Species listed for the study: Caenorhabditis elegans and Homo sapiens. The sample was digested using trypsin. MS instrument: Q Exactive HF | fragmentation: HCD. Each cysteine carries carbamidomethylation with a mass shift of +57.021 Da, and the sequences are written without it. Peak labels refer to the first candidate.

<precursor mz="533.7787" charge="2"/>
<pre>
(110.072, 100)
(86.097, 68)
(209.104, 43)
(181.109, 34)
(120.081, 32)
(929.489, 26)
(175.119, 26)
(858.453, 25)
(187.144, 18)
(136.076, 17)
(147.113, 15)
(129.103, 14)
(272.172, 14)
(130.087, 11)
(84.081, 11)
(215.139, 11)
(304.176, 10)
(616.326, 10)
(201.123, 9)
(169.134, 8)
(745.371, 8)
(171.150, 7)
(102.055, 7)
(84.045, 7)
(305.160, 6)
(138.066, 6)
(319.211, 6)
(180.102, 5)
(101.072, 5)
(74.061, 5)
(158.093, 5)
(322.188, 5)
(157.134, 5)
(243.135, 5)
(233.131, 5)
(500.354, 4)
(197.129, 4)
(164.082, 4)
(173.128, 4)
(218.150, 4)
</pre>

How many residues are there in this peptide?
A total of 8 residues.

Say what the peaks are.
- 175.119: y1
- 616.326: y4
- 858.453: y6
- 929.489: y7
- 209.104: b2
- 322.188: b3
- 745.371: b6
- 158.093: y1-NH3
- 305.160: y2-NH3
- 304.176: b3-H2O
- 181.109: a2
- 215.139: int(LE-CO)
- 243.135: int(LE)
- 84.045: imm E-H2O
- 86.097: imm L/I
- 102.055: imm E
- 110.072: imm H
- 120.081: imm F

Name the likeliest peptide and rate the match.
HALEFFFR
Confidence in the match: 99%
Alternatives: none close

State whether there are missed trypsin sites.
No missed cleavages.